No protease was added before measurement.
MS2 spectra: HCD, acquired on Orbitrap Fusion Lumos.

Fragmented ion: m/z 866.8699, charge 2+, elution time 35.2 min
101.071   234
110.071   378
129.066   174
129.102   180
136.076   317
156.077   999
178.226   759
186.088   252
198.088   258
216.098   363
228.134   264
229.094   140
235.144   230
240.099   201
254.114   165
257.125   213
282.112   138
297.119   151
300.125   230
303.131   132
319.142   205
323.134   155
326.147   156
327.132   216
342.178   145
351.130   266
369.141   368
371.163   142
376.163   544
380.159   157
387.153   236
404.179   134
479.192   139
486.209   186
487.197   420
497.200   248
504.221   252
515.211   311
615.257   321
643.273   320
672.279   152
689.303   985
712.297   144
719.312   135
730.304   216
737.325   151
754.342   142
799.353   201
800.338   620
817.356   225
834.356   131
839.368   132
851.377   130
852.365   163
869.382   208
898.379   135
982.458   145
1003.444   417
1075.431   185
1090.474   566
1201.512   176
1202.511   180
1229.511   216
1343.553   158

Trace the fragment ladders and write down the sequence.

Neutral precursor mass: 1731.725 Da, from m/z 866.8699 at charge 2+.

Starting from water plus a proton (19.018), the y series reads from the C-terminus:
y1 156.077: +137.059 = H
y2 319.142: +163.065 = Y
y3 376.163: +57.021 = G
y4 504.221: +128.058 = Q
y6 689.303: +185.082 = possibly A + N, or G + Q (order not shown)
y7 817.356: +128.053 = Q
y8 1003.444: +186.088 = W
y9 1090.474: +87.030 = S
Last y -> MH+ (whole peptide): 642.26 = a stretch that the mass alone does not identify

b ladder, starting at 1.007 for a proton, read from the N-terminus:
b ion 387.153: +386.146 = a stretch that the mass alone does not identify
b ion 515.211: +128.058 = Q
b ion 643.273: +128.062 = Q
b ion 730.304: +87.031 = S
b ion 1229.511: +499.207 = a stretch that the mass alone does not identify

Sequence with mass gaps: <gap 386.146>QQSWQ<gap 185.082>QGYH.

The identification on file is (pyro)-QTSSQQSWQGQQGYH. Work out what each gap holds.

386.146: (pyro)-QTSS, 386.144 by calculation
185.082: GQ, 185.080 by calculation
Peptide mass: 1731.724 Da (calculated).

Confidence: 99%
Interpreted peaks: y(1) 156.077, y(6) 689.303, y(7)-NH3 800.338, y(9) 1090.474, y(3) 376.163, y(4)-NH3 487.197, y(8) 1003.444, imm(H) 110.071, b(4)-H2O 369.141, internal SQ 216.098, y(5)-NH3 615.257, b(6) 643.273, imm(Y) 136.076, b(5) 515.211, internal SQ-H2O 198.088, y(4) 504.221, internal QG 186.088, b(5)-H2O 497.200, b(4) 387.153, imm(Q) 101.071, y(7) 817.356, b(11) 1229.511, b(7) 730.304, internal QQ 257.125, y(2) 319.142, y(4)-H2O 486.209, y(10)-NH3 13C 1202.511, y(10)-NH3 1201.512, y(6)-NH3 672.279, b(7)-H2O 712.297, b(3)-H2O 282.112, b(8)-H2O 898.379, internal TSSQ 404.179, internal SSQ 303.131